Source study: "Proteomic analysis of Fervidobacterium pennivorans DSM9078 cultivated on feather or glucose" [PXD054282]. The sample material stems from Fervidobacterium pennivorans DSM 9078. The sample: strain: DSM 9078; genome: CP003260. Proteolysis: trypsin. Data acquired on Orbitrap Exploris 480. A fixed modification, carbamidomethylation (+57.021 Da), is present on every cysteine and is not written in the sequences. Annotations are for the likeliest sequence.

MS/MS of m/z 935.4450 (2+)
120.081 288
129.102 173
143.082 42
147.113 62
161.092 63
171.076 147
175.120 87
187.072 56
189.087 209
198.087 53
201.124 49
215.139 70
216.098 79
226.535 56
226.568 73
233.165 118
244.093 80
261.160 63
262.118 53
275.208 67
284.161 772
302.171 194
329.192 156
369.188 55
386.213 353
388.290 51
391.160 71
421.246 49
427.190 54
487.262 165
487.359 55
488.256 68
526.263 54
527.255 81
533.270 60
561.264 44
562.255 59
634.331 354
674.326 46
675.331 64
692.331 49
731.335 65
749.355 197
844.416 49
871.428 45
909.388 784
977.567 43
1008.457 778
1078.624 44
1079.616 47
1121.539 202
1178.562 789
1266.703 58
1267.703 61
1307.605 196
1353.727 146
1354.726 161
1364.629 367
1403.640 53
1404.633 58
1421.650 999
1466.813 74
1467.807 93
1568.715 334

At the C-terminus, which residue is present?
That is arginine (R).

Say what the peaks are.
175.120 y1 +R
329.192 y3 +PG
386.213 y4 +G
487.262 y5 +T
634.331 y6 +F
909.388 y8 +CD
1008.457 y9 +V
1178.562 y11 +GL
1307.605 y12 +E
1364.629 y13 +G
1421.650 y14 +G
1568.715 y15 +F
189.087 b2 +ST
302.171 b3 +L
692.331 b7
749.355 b8 +G
1121.539 b11 +LVC
369.188 y4-NH3
1403.640 y14-H2O
1404.633 y14-NH3
171.076 b2-H2O
284.161 b3-H2O
488.256 b5-H2O
731.335 b8-H2O
844.416 b9-H2O
161.092 a2
187.072 internal-GE
215.139 internal-TL
233.165 internal-LF-CO
244.093 internal-GGE
261.160 internal-LF
262.118 internal-FGG
391.160 internal-FGGE
120.081 Imm-F

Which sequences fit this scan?
STLFGGEGLVCDFTGPGR (very high)

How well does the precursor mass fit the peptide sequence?
Compared with the calculated m/z (935.4436), the error amounts to +1.5 ppm.